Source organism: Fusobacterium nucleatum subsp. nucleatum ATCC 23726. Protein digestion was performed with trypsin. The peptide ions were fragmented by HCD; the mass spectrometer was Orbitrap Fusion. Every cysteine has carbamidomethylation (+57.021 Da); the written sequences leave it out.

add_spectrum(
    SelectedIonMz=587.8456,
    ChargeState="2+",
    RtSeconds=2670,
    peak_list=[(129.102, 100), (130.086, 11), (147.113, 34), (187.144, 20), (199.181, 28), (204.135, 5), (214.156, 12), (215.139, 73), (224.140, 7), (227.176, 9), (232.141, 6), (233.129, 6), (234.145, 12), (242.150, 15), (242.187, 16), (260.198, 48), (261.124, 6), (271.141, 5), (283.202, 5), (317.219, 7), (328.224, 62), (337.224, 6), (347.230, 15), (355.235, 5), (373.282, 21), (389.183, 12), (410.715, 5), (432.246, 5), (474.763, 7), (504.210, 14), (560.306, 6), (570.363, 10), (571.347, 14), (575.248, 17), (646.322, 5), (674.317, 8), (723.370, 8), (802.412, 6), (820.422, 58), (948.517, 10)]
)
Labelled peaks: y1 +K = 147.113 | y3 +AV = 317.219 | y4 +D = 432.246 | y5 +Q = 560.306 | y6 +Y = 723.370 | y7 +P = 820.422 | y7^2 = 410.715 | y8 +K = 948.517 | y8^2 = 474.763 | b2 +IL = 227.176 | y1-18 = 129.102 | y1-17 = 130.086 | y7-18 = 802.412 | a2 = 199.181 | PYQ internal = 389.183 | PYQD internal = 504.210 | PYQDA internal = 575.248 | PYQDAV internal = 674.317
Peptide candidates:
* ILKPYQDAVK (99%)
Chemical formula: C55H91N13O15; Error: +0.8 ppm; Intensity explained: 48%; Protein's organism: Fusobacterium nucleatum; Precursor neutral mass: 1173.677 Da; Residues the ladder does not order: A8-V9